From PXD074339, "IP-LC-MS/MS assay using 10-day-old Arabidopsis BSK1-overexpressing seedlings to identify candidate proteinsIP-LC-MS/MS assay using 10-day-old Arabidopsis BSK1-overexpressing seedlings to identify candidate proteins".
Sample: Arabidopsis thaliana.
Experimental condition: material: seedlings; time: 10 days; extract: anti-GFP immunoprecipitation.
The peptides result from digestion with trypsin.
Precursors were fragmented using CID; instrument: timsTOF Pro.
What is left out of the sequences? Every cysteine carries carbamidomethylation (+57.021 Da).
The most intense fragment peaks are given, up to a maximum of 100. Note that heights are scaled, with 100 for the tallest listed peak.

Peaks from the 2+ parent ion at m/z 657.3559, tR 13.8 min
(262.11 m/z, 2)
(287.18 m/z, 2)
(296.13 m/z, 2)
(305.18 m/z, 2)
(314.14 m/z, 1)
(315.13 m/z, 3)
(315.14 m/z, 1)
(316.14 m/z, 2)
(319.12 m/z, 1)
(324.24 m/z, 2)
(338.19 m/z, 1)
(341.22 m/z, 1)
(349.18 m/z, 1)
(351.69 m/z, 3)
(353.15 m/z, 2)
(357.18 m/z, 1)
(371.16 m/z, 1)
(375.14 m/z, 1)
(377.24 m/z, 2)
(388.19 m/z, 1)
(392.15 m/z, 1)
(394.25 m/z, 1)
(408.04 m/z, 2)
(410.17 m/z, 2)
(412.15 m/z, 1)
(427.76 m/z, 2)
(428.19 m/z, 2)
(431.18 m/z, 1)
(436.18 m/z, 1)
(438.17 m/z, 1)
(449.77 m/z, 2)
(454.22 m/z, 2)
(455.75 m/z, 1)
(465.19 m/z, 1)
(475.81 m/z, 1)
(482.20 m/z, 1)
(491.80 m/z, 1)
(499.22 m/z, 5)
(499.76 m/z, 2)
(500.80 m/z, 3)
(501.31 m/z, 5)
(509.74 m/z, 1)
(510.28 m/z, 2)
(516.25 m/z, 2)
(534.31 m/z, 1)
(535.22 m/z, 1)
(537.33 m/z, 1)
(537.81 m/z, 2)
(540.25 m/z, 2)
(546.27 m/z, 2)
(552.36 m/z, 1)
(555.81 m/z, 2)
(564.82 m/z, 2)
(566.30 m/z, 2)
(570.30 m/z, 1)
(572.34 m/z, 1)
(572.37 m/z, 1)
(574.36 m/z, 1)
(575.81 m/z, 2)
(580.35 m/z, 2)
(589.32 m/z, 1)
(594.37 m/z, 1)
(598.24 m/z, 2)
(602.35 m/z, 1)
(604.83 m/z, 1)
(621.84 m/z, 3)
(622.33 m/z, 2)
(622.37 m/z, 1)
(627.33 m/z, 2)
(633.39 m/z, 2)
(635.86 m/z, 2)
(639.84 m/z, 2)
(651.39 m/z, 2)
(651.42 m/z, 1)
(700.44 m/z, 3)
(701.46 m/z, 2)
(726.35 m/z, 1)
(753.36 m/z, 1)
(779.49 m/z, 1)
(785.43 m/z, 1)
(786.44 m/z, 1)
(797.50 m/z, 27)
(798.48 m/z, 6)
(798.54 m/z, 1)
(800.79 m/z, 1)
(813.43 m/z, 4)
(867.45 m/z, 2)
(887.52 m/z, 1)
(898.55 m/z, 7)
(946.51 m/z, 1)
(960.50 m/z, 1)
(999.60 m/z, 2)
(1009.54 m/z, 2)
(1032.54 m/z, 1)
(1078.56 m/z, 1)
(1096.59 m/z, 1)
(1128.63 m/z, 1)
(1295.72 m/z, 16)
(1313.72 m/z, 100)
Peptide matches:
* ANETTPKAPVSAK: secure
Stretches of unproven order: P9-V10, S11-K13
Peak identities: y3+ (305.18), b3+ (315.13), y9++ (449.77), b5-H2O+ (499.22), y5+ (501.31), y11-H2O++ (555.81), y11++ (564.82), y6+ (572.34), y12++ (621.84), y7+ (700.44), y8-H2O+ (779.49), y8+ (797.50), b8+ (813.43), y9+ (898.55), b10+ (1009.54), b11-H2O+ (1078.56), y11+ (1128.63), precursor+ (1313.72)